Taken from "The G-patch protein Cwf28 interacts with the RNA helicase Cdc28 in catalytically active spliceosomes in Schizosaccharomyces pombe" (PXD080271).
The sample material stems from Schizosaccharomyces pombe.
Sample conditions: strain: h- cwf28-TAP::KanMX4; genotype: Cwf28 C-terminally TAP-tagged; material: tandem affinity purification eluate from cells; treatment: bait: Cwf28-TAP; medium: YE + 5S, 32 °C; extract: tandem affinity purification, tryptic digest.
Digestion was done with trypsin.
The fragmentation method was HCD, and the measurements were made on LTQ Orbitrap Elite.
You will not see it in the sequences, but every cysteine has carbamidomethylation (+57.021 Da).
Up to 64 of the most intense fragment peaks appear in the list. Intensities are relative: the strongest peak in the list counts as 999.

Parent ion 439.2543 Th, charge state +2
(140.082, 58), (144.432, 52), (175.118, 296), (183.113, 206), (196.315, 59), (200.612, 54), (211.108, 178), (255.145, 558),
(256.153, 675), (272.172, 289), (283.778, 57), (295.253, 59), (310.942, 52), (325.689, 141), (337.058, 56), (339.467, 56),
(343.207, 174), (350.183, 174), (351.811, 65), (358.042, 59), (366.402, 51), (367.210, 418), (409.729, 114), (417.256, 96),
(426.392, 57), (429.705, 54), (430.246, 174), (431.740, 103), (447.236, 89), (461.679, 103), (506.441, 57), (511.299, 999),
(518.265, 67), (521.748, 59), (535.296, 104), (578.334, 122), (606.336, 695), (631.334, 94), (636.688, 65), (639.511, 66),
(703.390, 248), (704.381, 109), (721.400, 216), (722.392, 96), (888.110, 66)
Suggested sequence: [-17.0265]-QVRPAAPR
Posterior probability: 99%
Mods: cyclisation to pyroglutamate on the N-terminus
Precursor mass error: +1.2 ppm
Cleavages seen: 5 of 7
Protein: Small ribosomal subunit protein eS10B (rps1002, O13614)
Protein's organism: Schizosaccharomyces pombe
Measured neutral mass: 876.494 Da
Order not shown by the fragments: Q1-V2, P4-A5
Labelled peaks:
y1	175.118
y2	272.172
y3	343.207
y5	511.299
y5(2+)	256.153
b2	211.108
b3	367.210
b5	535.296
b6	606.336
b7	703.390
y2-NH3	255.145
y6-NH3(2+)	325.689
b3-NH3	350.183
b4-NH3	447.236
a2	183.113
precursor-H2O(2+)	430.246